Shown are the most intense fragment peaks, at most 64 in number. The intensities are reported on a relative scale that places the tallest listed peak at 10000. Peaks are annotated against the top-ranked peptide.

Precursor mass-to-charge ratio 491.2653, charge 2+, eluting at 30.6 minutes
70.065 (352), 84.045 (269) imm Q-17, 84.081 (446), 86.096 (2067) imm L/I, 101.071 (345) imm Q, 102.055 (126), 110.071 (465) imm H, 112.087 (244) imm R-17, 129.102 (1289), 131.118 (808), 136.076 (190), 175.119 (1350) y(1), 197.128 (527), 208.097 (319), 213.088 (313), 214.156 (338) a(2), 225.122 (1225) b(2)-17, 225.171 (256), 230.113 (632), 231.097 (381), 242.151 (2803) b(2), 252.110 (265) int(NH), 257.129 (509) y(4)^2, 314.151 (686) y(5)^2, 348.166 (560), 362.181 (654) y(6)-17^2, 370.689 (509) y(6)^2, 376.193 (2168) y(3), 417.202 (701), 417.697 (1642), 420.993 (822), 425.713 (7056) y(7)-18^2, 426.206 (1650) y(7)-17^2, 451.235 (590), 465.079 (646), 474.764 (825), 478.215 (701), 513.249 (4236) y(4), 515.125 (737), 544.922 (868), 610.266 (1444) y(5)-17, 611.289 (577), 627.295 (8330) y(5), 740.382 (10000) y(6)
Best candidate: IQLNHSNR (confidence 98%)
Modifications: none
Elemental formula: C40H68N16O13
Monoisotopic mass: 980.5152 Da
Error: +0.9 ppm
Intensity explained: 77%
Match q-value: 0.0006
Stretches of unproven order: I1-Q2, S6-N7

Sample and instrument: The sample under study is from Mus musculus. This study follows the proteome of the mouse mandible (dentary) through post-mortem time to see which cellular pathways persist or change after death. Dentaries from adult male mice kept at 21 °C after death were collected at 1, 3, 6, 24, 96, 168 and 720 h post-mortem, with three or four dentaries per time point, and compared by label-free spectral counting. Dentaries cleaned, crushed, HCl-demineralised; pellet resuspended in ammonium bicarbonate/DTT/urea, trypsin digested; nano-LC C18 120 min gradient on Q Exactive, DDA top-10, label-free spectral counting. Recorded for this sample: strain: CBB6F1; material: mandible (dentary); genotype: wild type; treatment: post-mortem at 21 °C; time: 24 h post-mortem. Cleavage enzyme: trypsin. Spectra from Q Exactive.